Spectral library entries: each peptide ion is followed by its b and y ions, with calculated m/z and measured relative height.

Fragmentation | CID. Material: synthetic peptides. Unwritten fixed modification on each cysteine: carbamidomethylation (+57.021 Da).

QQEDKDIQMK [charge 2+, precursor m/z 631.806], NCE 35
257.124	7	b2
278.153	29	y2
315.148	13	b5(2+)
381.713	8	y6(2+)
386.167	12	b3
406.212	17	y3
429.204	12	b7(2+)
439.226	24	y7(2+)
493.233	8	b8(2+)
501.194	20	b4
503.747	19	y8(2+)
519.296	100	y4
558.753	38	b9(2+)
567.777	30	y9(2+)
744.316	15	b6
762.418	46	y6
857.400	14	b7
877.445	19	y7
985.458	13	b8
1006.487	21	y8
1116.499	11	b9
1134.546	14	y9

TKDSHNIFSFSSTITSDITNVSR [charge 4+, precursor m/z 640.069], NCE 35
228.442	2	b6(3+)
230.150	1	b2
238.135	1	y4(2+)
262.151	17	y2
266.136	1	b7(3+)
285.138	1	b5(2+)
288.659	8	y5(2+)
315.159	2	b8(3+)
342.159	4	b6(2+)
344.170	1	b9(3+)
345.177	6	b3
345.201	6	y6(2+)
361.219	14	y3
393.193	1	b10(3+)
398.701	6	b7(2+)
422.203	3	b11(3+)
432.209	3	b4
446.230	10	y8(2+)
451.214	3	b12(3+)
472.235	9	b8(2+)
475.262	42	y4
484.897	10	b13(3+)
496.754	15	y9(2+)
515.751	5	b9(2+)
553.296	14	y10(2+)
556.274	49	b15(3+)
569.268	18	b5
576.310	93	y5
585.285	15	b16(3+)
589.285	18	b10(2+)
623.627	73	b17(3+)
632.801	16	b11(2+)
647.336	1	y12(2+)
661.322	30	b18(3+)
676.318	9	b12(2+)
683.311	12	b6
689.394	48	y6
695.004	44	b19(3+)
709.355	10	y19(3+)
726.841	41	b13(2+)
733.018	20	b20(3+)
738.366	10	y20(3+)
766.041	52	b21(3+)
776.708	11	y21(3+)
783.383	64	b14(2+)
795.052	10	b22(3+)
796.395	20	b7
804.421	29	y7
819.407	7	y22(3+)
833.907	40	b15(2+)
877.423	15	b16(2+)
881.436	6	y16(2+)
891.453	20	y8
934.937	100	b17(2+)
943.463	1	b8
991.479	17	b18(2+)
992.501	21	y9
1030.495	1	b9
1042.003	3	b19(2+)
1063.529	1	y19(2+)
1099.024	11	b20(2+)
1105.585	1	y10
1148.558	2	b21(2+)
1177.564	1	b10
1228.606	1	y22(2+)
1264.596	1	b11
1293.664	1	y12
1351.628	1	b12

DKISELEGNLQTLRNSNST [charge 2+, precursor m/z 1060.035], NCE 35
321.140	1	y3
357.213	7	b3
408.173	1	y4
444.245	5	b4
522.215	2	y5
550.285	1	b10(2+)
567.299	1	y10(2+)
573.288	7	b5
614.314	1	b11(2+)
624.321	1	y11(2+)
678.317	51	y6
686.372	18	b6
717.353	1	y13(2+)
721.380	2	b13(2+)
791.401	20	y7
799.431	6	b14(2+)
815.415	35	b7
838.416	3	y15(2+)
856.452	20	b15(2+)
872.436	8	b8
881.932	2	y16(2+)
892.448	59	y8
899.968	15	b16(2+)
938.474	6	y17(2+)
956.990	68	b17(2+)
986.479	19	b9
1000.506	45	b18(2+)
1002.521	100	y18(2+)
1020.507	45	y9
1099.563	21	b10
1133.591	26	y10
1227.622	26	b11
1247.634	13	y11
1304.655	83	y12
1328.669	8	b12
1433.698	38	y13
1441.753	30	b13
1546.782	24	y14
1597.854	16	b14
1675.825	10	y15
1711.897	2	b15
1762.857	27	y16
1798.929	1	b16
1875.941	4	y17

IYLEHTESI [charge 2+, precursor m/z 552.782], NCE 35
219.134	22	y2
277.155	34	b2
348.177	3	y3
358.167	1	y6(2+)
379.198	1	b6(2+)
390.239	7	b3
414.709	2	y7(2+)
443.719	5	b7(2+)
449.224	4	y4
487.235	31	b8(2+)
496.240	14	y8(2+)
519.281	5	b4
586.283	8	y5
656.340	6	b5
715.326	15	y6
757.388	4	b6
828.410	100	y7
886.430	45	b7
973.463	21	b8
991.473	12	y8

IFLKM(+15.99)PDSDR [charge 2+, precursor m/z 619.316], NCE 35
175.119	4	y1
261.160	32	b2
290.146	1	y2
295.132	2	y5(2+)
325.191	2	b5(2+)
368.650	1	y6(2+)
373.717	4	b6(2+)
374.244	16	b3
377.178	37	y3
431.231	3	b7(2+)
432.698	27	y7(2+)
489.240	48	y8(2+)
492.205	3	y4
502.339	19	b4
532.260	5	b9(2+)
562.774	34	y9(2+)
589.258	100	y5
649.374	29	b5
736.293	96	y6
746.427	2	b6
861.454	29	b7
864.388	31	y7
948.486	1	b8
977.472	24	y8
1063.513	14	b9
1124.541	1	y9

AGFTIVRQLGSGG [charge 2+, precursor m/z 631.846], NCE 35
220.093	7	y3
276.134	2	b3
277.114	19	y4
373.221	1	b7(2+)
377.182	6	b4
387.217	1	y8(2+)
390.198	8	y5
437.251	1	b8(2+)
443.759	1	y9(2+)
490.266	17	b5
493.793	7	b9(2+)
494.283	7	y10(2+)
518.257	10	y6
522.303	12	b10(2+)
565.819	47	b11(2+)
567.817	6	y11(2+)
589.334	15	b6
594.330	26	b12(2+)
596.328	2	y12(2+)
674.358	44	y7
745.436	17	b7
773.426	73	y8
873.494	18	b8
886.510	15	y9
986.578	100	b9
987.558	58	y10
1043.600	32	b10
1130.632	1	b11
1134.627	1	y11
1191.648	1	y12

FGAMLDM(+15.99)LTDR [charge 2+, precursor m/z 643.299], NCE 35
205.097	10	b2
276.134	19	b3
290.146	10	y2
326.160	2	y5(2+)
391.194	14	y3
407.175	5	b4
440.216	7	y7(2+)
504.278	12	y4
505.736	11	y8(2+)
520.259	14	b5
541.254	4	y9(2+)
569.765	7	y10(2+)
635.286	100	b6
651.313	5	y5
766.340	46	y6
782.321	9	b7
879.424	29	y7
895.405	3	b8
996.453	5	b9
1010.465	17	y8
1081.502	1	y9
1111.480	1	b10
1138.523	1	y10

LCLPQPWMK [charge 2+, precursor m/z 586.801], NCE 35
274.122	31	b2
278.153	1	y2
281.146	1	y4(2+)
345.176	1	y5(2+)
387.206	34	b3
393.702	1	y6(2+)
450.244	4	y7(2+)
464.233	1	y3
484.259	1	b4
530.259	7	y8(2+)
561.285	19	y4
612.317	10	b5
689.344	2	y5
709.370	1	b6
786.397	100	y6
895.449	2	b7
899.481	51	y7
1026.490	6	b8
1059.511	1	y8

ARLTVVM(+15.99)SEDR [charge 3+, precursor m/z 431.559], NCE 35
171.118	1	b3(2+)
175.119	8	y1
228.146	1	b2
253.614	5	y4(2+)
271.176	2	b5(2+)
290.146	7	y2
320.711	43	b6(2+)
327.132	50	y5(2+)
341.230	3	b3
376.666	46	y6(2+)
394.228	100	b7(2+)
419.188	26	y3
426.200	6	y7(2+)
437.744	1	b8(2+)
442.277	4	b4
476.724	2	y8(2+)
502.266	4	b9(2+)
506.221	85	y4
533.266	3	y9(2+)
541.346	92	b5
559.779	2	b10(2+)
611.316	1	y10(2+)
640.414	38	b6
653.256	48	y5
752.324	3	y6
787.449	3	b7
851.393	1	y7
874.482	1	b8
1003.524	1	b9

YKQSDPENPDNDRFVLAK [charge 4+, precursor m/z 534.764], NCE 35
166.121	1	y3(2+)
210.616	1	b3(2+)
218.150	1	y2
245.162	1	y6(3+)
254.132	1	b4(2+)
283.504	1	y7(3+)
289.189	1	y5(2+)
292.166	7	b2
311.645	20	b5(2+)
321.519	1	y8(3+)
331.234	2	y3
360.172	5	b6(2+)
367.240	1	y6(2+)
392.212	21	y10(3+)
420.224	3	b3
424.693	28	b7(2+)
424.753	28	y7(2+)
430.226	19	y11(3+)
430.302	19	y4
473.241	15	y12(3+)
481.714	38	b8(2+)
481.775	38	y8(2+)
505.591	93	y13(3+)
507.256	5	b4
520.562	2	b13(3+)
539.288	1	y9(2+)
543.934	1	y14(3+)
569.585	1	b14(3+)
572.944	1	y15(3+)
577.371	1	y5
587.754	61	b10(2+)
587.814	61	y10(2+)
602.608	1	b15(3+)
615.631	3	y16(3+)
622.283	38	b5
640.302	1	b16(3+)
644.776	100	b11(2+)
644.836	100	y11(2+)
658.329	5	y17(3+)
702.289	1	b12(2+)
709.357	8	y12(2+)
719.336	1	b6
733.472	1	y6
757.884	43	y13(2+)
780.340	1	b13(2+)
815.397	1	y14(2+)
848.378	7	b7
848.499	7	y7
853.874	1	b14(2+)
903.408	1	b15(2+)
962.421	3	b8
962.542	3	y8
1174.501	1	b10
1174.621	1	y10

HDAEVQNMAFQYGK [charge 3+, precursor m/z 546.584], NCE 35
184.102	1	y3(2+)
204.134	7	y2
227.090	2	b4(2+)
248.132	6	y4(2+)
253.093	1	b2
276.624	5	b5(2+)
321.666	6	y5(2+)
324.130	1	b3
340.654	20	b6(2+)
357.184	6	y6(2+)
367.198	19	y3
397.675	49	b7(2+)
422.705	6	y7(2+)
453.173	14	b4
463.195	100	b8(2+)
479.726	26	y8(2+)
495.256	17	y4
498.714	76	b9(2+)
543.755	1	y9(2+)
552.241	15	b5
572.248	13	b10(2+)
593.290	3	y10(2+)
636.277	14	b11(2+)
642.325	76	y5
657.811	1	y11(2+)
680.300	17	b6
693.330	1	y12(2+)
713.362	94	y6
717.809	29	b12(2+)
746.320	13	b13(2+)
794.343	38	b7
844.402	10	y7
925.383	4	b8
958.445	17	y8
996.420	6	b9
1086.504	1	y9
1143.489	1	b10

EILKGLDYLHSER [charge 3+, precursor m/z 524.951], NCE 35
152.584	1	y2(2+)
175.119	7	y1
242.660	7	b4(2+)
243.134	6	b2
271.171	1	b5(2+)
304.162	4	y2
321.172	8	y5(2+)
356.218	2	b3
385.226	3	b7(2+)
391.194	42	y3
402.704	100	y6(2+)
460.217	9	y7(2+)
466.758	2	b8(2+)
484.313	1	b4
516.759	4	y8(2+)
523.300	1	b9(2+)
528.253	45	y4
541.334	1	b5
545.270	47	y9(2+)
591.830	6	b10(2+)
609.317	21	y10(2+)
635.346	2	b11(2+)
641.337	10	y5
654.419	1	b6
665.859	28	y11(2+)
699.867	5	b12(2+)
722.401	1	y12(2+)
769.445	21	b7
804.400	6	y6
919.427	3	y7
932.509	8	b8
1032.511	1	y8
1045.593	5	b9
1089.532	2	y9
1182.652	1	b10
1217.627	1	y10
1269.684	1	b11
1398.726	1	b12